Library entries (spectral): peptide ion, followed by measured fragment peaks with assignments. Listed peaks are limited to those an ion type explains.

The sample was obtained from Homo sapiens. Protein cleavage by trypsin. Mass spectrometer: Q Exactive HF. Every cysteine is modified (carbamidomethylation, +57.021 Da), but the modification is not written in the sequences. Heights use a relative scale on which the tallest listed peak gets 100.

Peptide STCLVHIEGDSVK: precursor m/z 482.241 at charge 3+
- 147.113;100 y1
- 161.092;74 a2
- 189.087;40 b2
- 333.212;32 y3
- 442.722;56 y8^2
- 505.264;27 y5
- 510.250;23 CLVH internal
- 628.819;27 y11^2
- 634.307;56 y6
- 747.396;55 y7
- 884.450;49 y8
- 983.508;22 y9
How sure: 0.99